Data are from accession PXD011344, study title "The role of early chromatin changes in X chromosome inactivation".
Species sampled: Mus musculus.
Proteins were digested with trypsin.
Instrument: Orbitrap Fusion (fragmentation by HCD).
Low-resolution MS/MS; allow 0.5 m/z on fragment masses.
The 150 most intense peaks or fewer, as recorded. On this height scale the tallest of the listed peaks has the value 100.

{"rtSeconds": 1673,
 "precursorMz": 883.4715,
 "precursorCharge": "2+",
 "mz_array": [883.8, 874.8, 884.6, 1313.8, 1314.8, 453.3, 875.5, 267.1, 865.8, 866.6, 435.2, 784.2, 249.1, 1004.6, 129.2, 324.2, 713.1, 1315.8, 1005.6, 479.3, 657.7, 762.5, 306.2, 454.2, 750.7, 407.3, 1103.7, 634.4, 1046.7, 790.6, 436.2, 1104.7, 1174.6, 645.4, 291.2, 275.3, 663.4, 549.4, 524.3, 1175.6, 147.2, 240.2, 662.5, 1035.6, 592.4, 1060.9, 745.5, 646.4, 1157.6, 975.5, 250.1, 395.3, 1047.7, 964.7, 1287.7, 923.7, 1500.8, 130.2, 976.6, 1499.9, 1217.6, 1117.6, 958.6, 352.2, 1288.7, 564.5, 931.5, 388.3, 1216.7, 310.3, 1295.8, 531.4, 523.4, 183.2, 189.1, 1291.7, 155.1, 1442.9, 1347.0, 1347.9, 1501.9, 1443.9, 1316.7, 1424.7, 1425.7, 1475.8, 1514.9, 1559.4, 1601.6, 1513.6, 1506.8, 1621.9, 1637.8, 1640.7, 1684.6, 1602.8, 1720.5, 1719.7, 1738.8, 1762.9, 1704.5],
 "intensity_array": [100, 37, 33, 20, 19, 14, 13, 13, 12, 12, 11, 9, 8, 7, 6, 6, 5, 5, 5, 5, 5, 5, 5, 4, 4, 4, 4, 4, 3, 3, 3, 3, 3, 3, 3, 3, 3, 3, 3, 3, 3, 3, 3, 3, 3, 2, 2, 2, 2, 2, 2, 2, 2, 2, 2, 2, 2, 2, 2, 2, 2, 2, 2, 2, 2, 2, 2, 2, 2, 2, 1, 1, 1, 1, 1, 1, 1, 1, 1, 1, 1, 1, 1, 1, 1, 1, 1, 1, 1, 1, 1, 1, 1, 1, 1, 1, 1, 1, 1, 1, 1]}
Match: EHGEPLVITKIEEGSK
Confidence in the match: 99%
Modifications: none | Elemental formula: C77H128N20O27 | Error: +1.5 ppm | Intensity explained: 46% | From protein: Protein Shroom2 (Shroom2, A2ALU4) | Residues: 46-61 | Organism: Mus musculus | Residues the ladder does not order: E1-H2, G14-S15
Interpreted peaks: prec-H2O++ at 874.8, y(12)+ at 1313.8, y(12)+ M+1 at 1314.8, b(4)+ at 453.3, b(8)+ at 875.5, b(2)+ at 267.1, b(4)-H2O+ at 435.2, b(2)-H2O+ at 249.1, y(9)+ at 1004.6, y(1)-H2O+ at 129.2, b(3)+ at 324.2, y(13)-H2O++ at 713.1, y(9)+ M+1 at 1005.6, y(12)++ at 657.7, b(7)+ at 762.5, b(3)-H2O+ at 306.2, b(4)+ M+1 at 454.2, y(14)++ at 750.7, y(10)+ at 1103.7, y(7)+ at 790.6, b(10)+ at 1104.7, y(3)+ at 291.2, b(6)+ at 663.4, y(5)+ at 549.4, y(1)+ at 147.2, y(6)+ at 662.5, y(14)+ M+1 at 1500.8, b(9)+ at 976.6, y(14)+ at 1499.9, b(11)+ at 1217.6, b(9)-H2O+ at 958.6, y(11)+ at 1216.7, y(12)-H2O+ at 1295.8, y(5)-H2O+ at 531.4, y(13)+ at 1442.9, y(13)+ M+1 at 1443.9, b(13)+ at 1475.8